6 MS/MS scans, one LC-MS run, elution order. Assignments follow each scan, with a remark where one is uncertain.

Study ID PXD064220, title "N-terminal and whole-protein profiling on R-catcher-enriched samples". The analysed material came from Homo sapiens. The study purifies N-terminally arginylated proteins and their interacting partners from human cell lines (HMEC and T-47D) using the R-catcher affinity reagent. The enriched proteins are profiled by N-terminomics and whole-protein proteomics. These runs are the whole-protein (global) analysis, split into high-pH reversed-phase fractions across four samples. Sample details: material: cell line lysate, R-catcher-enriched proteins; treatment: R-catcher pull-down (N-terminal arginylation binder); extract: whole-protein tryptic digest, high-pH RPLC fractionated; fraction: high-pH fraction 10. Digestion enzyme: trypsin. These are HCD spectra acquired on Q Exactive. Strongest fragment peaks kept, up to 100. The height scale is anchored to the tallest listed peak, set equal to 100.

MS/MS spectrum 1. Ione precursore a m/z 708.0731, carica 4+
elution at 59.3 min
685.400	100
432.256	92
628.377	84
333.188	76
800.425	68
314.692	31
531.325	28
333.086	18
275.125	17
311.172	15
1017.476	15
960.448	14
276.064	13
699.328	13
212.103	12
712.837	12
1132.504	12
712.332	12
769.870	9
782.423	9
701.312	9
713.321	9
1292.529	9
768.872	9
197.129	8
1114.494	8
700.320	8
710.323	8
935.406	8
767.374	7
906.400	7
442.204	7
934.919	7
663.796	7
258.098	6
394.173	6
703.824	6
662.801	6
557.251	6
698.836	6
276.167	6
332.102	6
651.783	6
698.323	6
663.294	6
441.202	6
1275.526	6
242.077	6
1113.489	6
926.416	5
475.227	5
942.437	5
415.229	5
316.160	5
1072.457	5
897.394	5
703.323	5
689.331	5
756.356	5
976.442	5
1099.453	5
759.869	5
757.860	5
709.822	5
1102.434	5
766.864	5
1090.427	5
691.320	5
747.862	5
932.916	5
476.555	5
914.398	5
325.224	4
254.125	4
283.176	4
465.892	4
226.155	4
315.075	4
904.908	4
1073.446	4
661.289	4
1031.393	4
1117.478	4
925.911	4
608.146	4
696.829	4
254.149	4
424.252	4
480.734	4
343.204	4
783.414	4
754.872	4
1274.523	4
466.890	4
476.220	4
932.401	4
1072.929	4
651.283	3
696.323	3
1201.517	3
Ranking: no confident match
Measured neutral mass: 2828.263 Da

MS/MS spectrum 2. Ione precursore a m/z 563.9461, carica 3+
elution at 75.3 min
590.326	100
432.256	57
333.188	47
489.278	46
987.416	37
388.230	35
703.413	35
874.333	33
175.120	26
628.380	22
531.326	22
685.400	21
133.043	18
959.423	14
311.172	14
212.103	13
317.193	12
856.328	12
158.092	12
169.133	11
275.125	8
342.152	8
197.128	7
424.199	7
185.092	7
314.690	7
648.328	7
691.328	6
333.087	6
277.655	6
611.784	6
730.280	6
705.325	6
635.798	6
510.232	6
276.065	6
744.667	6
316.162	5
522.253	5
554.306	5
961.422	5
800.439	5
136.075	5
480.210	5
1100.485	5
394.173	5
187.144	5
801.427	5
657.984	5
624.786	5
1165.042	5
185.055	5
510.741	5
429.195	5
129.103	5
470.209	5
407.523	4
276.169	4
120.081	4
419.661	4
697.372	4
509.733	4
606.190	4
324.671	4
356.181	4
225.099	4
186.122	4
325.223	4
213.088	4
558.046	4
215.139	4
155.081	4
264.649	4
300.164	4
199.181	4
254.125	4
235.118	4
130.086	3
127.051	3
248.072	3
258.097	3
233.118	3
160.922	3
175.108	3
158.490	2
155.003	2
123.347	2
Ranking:
1. GFHSGEDSGLITTAAAR	very strong
Chemical formula: C71H112N22O26
Precursor mass error: +2.8 ppm
Measured neutral mass: 1688.816 Da
What each peak is:
imm F	120.08
y1-NH3	158.09
y1	175.12
internal IT-CO	187.14
internal IT-H2O	197.13
internal IT	215.14
internal HS	225.10
y3-NH3	300.16
y3	317.19
b3	342.15
y4	388.23
y5	489.28
y6	590.33
y7-H2O	685.40
y7	703.41
b7	730.28
b9-H2O	856.33
b9	874.33
a10	959.42
b10	987.42

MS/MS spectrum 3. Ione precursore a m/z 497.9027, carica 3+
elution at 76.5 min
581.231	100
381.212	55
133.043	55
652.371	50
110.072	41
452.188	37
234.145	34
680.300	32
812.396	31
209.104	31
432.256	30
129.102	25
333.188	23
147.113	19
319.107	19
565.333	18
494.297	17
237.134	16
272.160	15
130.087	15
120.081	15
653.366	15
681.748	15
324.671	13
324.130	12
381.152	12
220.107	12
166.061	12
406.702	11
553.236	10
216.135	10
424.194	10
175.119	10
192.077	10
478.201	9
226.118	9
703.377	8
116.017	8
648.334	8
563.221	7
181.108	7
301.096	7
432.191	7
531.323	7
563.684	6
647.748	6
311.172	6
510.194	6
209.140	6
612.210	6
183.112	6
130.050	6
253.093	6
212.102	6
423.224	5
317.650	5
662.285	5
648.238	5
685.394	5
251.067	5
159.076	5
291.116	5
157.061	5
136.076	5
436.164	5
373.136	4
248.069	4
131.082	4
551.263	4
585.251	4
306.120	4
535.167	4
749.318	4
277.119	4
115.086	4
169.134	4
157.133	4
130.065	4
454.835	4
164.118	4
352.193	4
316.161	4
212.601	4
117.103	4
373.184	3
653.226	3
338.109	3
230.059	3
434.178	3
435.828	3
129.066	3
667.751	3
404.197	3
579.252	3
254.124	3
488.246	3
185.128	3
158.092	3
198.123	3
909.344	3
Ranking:
1. AHDGAEVC(cam)SAIFSK	very strong
Chemical formula: C63H98N18O22S
Precursor mass error: +2.6 ppm
Measured neutral mass: 1490.686 Da
What each peak is:
imm H	110.07
imm F	120.08
internal GA	129.07
y1-H2O	129.10
y1-NH3	130.09
internal SA-CO	131.08
imm C(cam)	133.04
y1	147.11
internal AI-CO	157.13
internal SA	159.08
a2	181.11
internal AI	185.13
b2	209.10
y2-H2O	216.14
internal C(cam)S-H2O	230.06
y2	234.15
internal C(cam)S	248.07
internal HD	253.09
internal SAI	272.16
b6^2	291.12
internal C(cam)SA-H2O	301.10
b3-H2O	306.12
internal C(cam)SA	319.11
b3	324.13
internal DGAE	373.14
b4	381.15
y3	381.21
y7^2	406.70
a5	424.19
internal C(cam)SAI	432.19
b5-H2O	434.18
b5	452.19
y4	494.30
a6	553.24
b6-H2O	563.22
y5	565.33
b6	581.23
y6	652.37
b7-H2O	662.29
b7	680.30
y7	812.40
b9-H2O	909.34

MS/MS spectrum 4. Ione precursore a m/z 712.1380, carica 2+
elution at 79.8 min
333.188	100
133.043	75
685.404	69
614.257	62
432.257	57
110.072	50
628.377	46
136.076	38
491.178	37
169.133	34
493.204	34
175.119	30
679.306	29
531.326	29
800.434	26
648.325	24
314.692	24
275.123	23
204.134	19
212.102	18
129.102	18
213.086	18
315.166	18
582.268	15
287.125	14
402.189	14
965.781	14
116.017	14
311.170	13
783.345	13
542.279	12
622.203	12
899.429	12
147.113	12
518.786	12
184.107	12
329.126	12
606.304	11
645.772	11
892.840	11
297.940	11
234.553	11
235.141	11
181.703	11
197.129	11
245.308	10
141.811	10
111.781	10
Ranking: no reliable match
Measured neutral mass: 1422.261 Da

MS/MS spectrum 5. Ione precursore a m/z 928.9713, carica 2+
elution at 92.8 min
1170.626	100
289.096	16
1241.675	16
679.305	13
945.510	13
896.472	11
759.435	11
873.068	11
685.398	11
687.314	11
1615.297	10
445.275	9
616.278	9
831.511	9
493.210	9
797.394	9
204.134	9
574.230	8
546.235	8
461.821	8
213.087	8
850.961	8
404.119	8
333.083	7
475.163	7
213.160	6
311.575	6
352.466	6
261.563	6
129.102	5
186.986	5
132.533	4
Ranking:
1. VLDC(cam)GAAPGAWSQVAVQK	strong
Chemical formula: C81H129N23O25S
Precursor mass error: +1.6 ppm
Measured neutral mass: 1855.928 Da
What each peak is:
y1-H2O	129.10
b2	213.16
internal C(cam)GA	289.10
internal DC(cam)G	333.08
y4	445.28
b6	616.28
b7	687.31
y7	759.44
y8	945.51
y11	1170.63
y12	1241.68

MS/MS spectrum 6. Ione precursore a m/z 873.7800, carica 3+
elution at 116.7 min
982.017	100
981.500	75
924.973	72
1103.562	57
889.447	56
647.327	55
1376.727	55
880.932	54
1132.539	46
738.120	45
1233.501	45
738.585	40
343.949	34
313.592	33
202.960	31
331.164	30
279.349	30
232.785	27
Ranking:
1. GASAEELLAQC(cam)LSSSLLLEKEENK	weak
Measured neutral mass: 2618.318 Da
What each peak is:
y5	647.33
y15-NH3^2	880.93
y7	889.45
y16^2	924.97
y17^2	981.50
y12	1376.73